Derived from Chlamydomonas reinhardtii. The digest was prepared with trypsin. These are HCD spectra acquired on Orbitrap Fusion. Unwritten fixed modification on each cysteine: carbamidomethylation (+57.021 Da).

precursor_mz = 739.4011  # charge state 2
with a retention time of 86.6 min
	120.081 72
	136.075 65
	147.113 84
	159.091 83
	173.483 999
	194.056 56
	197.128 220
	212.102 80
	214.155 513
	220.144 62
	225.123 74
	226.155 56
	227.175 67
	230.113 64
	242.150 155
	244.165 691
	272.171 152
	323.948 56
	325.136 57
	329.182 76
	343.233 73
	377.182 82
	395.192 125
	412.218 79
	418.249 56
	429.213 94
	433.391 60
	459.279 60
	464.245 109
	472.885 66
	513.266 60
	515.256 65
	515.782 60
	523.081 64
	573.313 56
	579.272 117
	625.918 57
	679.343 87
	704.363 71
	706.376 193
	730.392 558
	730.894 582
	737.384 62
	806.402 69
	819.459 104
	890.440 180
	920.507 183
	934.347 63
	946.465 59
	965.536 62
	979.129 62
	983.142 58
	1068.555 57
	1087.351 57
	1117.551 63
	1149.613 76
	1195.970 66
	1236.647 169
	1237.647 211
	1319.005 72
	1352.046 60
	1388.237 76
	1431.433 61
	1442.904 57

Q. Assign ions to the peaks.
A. imm. F at 120.081, y1 at 147.113, int(VP) at 197.128, int(TQ-H2O) at 212.102, a2 at 214.155, b2-NH3 at 225.123, y2-H2O at 226.155, int(TQ) at 230.113, b2 at 242.150, y2 at 244.165, b3 at 329.182, y3 at 343.233, b4-H2O at 412.218, y9-H2O(2+) at 515.782, y6 at 706.376, precursor-H2O(2+) at 730.392, precursor-H2O(2+) isotope at 730.894, y7 at 819.459, y8 at 920.507, b10-H2O at 1117.551, y10 at 1149.613, y11 at 1236.647, y11 isotope at 1237.647

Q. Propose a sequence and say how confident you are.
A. QLSTQTLSFEVPK
Certainty: 0.99

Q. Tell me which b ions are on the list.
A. b2 and b3.

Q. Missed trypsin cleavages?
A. None.

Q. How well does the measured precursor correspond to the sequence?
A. Theory gives m/z 739.3985; the error is then +3.5 ppm.

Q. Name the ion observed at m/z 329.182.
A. It is b3 at m/z 329.182: the first 3 residues (QLS), charge 1+.